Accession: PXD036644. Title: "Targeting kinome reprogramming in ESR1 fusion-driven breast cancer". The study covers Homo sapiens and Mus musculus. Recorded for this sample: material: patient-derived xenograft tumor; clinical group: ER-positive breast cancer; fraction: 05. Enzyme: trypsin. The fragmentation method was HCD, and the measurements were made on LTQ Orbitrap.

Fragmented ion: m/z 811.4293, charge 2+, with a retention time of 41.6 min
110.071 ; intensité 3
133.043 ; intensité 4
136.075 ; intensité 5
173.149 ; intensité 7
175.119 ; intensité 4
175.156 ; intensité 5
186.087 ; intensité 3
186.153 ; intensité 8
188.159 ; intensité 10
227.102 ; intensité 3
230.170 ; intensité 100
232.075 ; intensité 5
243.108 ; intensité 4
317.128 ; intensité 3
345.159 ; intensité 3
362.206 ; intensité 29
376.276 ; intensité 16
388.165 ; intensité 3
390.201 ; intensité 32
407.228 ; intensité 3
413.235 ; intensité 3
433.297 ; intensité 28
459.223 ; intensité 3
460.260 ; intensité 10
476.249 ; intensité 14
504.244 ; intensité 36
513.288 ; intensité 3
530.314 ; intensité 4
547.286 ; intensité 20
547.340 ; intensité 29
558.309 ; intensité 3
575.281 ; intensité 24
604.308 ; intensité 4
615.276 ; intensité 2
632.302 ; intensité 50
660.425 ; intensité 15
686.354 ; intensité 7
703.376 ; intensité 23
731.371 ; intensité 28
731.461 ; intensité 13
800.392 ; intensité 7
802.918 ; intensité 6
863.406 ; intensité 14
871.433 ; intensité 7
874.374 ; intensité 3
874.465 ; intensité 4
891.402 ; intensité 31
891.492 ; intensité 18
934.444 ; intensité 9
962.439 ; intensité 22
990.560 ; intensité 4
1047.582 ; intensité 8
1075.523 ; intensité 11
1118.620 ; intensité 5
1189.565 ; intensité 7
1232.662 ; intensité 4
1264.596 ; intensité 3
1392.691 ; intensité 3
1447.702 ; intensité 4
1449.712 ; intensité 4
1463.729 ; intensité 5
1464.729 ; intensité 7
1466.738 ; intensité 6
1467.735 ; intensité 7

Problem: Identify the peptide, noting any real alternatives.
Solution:
  (tmt)-C(cam)NAGVC(cam)ALNGK(tmt) 99%

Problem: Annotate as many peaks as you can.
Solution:
imm(C(cam)): 133.043
int(NA): 186.087
cleaved tag: 230.170
int(C(cam)A): 232.075
int(NAG): 243.108
int(GVC(cam)): 317.128
int(C(cam)AL): 345.159
a1: 362.206
y1: 376.276
int(AGVC(cam)): 388.165
b1: 390.201
y2: 433.297
a2: 476.249
b2: 504.244
y3-NH3: 530.314
a3: 547.286
y3: 547.340
b3: 575.281
a4: 604.308
b4-NH3: 615.276
b4: 632.302
y4: 660.425
a5: 703.376
b5: 731.371
y5: 731.461
parent-NH3++: 802.918
a6: 863.406
b6-NH3: 874.374
y6-NH3: 874.465
b6: 891.402
y6: 891.492
a7: 934.444
b7: 962.439
y7: 990.560
y8: 1047.582
b8: 1075.523
y9: 1118.620
b9: 1189.565
y10: 1232.662

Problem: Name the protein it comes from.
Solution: Influenza virus NS1A-binding protein (IVNS1ABP, Q9Y6Y0, Homo sapiens), residues 454 to 464; the same sequence is also encoded elsewhere (other genes: 1).

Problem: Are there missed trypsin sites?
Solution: Count: 0.

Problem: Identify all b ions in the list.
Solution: b1, b2, b3, b4, b5, b6, b7, b8 and b9.